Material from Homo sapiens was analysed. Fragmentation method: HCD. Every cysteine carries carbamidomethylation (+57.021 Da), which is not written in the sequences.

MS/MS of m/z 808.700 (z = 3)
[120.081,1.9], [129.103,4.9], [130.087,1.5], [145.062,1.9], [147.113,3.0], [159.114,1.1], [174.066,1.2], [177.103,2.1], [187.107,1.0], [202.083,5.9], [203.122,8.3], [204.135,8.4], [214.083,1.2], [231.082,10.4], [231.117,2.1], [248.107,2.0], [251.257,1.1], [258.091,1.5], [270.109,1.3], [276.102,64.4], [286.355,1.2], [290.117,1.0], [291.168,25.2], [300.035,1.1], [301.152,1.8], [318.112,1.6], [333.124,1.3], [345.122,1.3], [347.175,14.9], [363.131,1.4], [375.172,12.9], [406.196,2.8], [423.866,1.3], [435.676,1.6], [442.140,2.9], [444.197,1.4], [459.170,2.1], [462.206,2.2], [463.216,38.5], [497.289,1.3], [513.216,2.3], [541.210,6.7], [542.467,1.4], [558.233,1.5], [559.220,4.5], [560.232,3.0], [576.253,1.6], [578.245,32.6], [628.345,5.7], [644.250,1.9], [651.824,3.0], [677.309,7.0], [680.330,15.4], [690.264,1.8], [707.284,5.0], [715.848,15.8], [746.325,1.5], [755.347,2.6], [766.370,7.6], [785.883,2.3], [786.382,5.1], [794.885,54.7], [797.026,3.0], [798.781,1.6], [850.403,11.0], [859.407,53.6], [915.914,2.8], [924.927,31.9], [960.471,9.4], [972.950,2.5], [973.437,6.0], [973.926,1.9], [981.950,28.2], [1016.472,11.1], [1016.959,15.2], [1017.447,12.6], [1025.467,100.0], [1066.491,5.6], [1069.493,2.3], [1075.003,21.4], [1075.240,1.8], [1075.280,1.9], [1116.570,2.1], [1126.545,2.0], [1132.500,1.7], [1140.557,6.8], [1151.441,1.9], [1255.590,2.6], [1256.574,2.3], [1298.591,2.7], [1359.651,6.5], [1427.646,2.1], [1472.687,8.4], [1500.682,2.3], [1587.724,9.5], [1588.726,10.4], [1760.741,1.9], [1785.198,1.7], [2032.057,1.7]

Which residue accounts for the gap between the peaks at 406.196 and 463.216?
The step is 57.020; glycine (G) has residue mass 57.021 and matches it.

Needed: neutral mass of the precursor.
Subtract 1.00728 from the m/z and multiply the result by 3: 2423.078 Da.

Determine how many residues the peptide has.
It has 25 residues.

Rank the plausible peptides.
SGMVSNMEGTAGGERPSVVN(deam)GDSGK [firm]

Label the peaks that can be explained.
- y1-H2O, 129.103
- y1-NH3, 130.087
- b2, 145.062
- y1, 147.113
- y2-NH3, 187.107
- SN internal, 202.083
- MV-CO internal, 203.122
- y2, 204.135
- MV internal, 231.117
- a3, 248.107
- b3-H2O, 258.091
- b3, 276.102
- y3, 291.168
- VSN internal, 301.152
- MEG internal, 318.112
- SNM internal, 333.124
- a4, 347.175
- b4, 375.172
- y4, 406.196
- b5-H2O, 444.197
- b5, 462.206
- y5, 463.216
- b6-H2O, 558.233
- b6-NH3, 559.220
- y6-H2O, 560.232
- b6, 576.253
- y6, 578.245
- y13(2+), 651.824
- y7, 677.309
- y14(2+), 680.330
- b7-NH3, 690.264
- b7, 707.284
- y15(2+), 715.848
- y16(2+), 766.370
- y17-H2O(2+), 785.883
- y17-NH3(2+), 786.382
- y17(2+), 794.885
- y18-H2O(2+), 850.403
- y18(2+), 859.407
- y19-H2O(2+), 915.914
- y19(2+), 924.927
- y10, 960.471
- y20-H2O(2+), 972.950
- y20-NH3(2+), 973.437
- y20(2+), 981.950
- y21-H2O(2+), 1016.472
- y21-NH3(2+), 1016.959
- y21(2+), 1025.467
- y22-NH3(2+), 1066.491
- y22(2+), 1075.003
- y11, 1116.570
- y14, 1359.651